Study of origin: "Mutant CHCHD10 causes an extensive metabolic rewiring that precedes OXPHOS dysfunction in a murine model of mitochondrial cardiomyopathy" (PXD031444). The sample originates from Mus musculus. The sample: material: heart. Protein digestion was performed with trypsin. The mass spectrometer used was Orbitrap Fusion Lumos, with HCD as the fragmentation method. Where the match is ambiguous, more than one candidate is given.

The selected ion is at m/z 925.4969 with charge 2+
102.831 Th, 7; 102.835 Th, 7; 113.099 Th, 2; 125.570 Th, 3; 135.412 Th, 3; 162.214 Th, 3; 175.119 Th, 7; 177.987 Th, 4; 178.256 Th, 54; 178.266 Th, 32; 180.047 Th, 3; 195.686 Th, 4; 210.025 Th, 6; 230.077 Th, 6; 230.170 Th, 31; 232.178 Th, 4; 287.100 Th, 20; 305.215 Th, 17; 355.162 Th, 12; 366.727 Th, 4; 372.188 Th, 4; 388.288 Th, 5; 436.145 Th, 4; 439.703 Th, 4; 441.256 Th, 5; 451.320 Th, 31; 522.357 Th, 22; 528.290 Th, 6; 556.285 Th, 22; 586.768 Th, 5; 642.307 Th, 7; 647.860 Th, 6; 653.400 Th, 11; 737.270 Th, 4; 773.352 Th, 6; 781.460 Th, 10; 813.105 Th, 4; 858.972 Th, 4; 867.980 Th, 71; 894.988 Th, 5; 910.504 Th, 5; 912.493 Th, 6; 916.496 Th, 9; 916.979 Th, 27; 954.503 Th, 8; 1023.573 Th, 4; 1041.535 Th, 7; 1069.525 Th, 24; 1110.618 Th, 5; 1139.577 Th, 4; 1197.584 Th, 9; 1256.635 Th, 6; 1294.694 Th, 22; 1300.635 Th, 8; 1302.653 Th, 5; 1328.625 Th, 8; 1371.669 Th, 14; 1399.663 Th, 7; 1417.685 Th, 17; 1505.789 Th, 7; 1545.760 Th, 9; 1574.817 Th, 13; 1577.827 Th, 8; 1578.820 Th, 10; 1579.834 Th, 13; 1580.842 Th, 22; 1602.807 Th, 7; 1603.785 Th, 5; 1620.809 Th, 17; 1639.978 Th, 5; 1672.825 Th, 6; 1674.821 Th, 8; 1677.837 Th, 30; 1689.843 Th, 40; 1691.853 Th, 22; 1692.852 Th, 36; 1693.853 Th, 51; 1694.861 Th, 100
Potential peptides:
1) DNGIRPSSLEQMAK[TMTpro] - 99%
Chemical formula: C71[13C]7H133N21[15N]2O26S; Calculated mass: 1848.9688 Da; Explained intensity: 36%; Bond coverage: 11 of 13; From protein: Trifunctional enzyme subunit beta, mitochondrial (Hadhb, Q99JY0); Location: 279-292; Stretches of unproven order: I4-R5, P6-S7
Explained peaks:
451.320: y1
522.357: y2
653.400: y3
781.460: y4
910.504: y5
1023.573: y6
1110.618: y7
1294.694: y9
647.860: y9++
867.980: y13++
230.077: b2
287.100: b3
556.285: b5
1069.525: b10
1197.584: b11
1328.625: b12
1399.663: b13
858.972: y13-H2O++
528.290: a5
1041.535: a10
1300.635: a12
1371.669: a13
916.496: precursor-H2O++
916.979: precursor-NH3++
441.256: int(NGIR)
642.307: int(PSSLEQ)
305.215: intact tag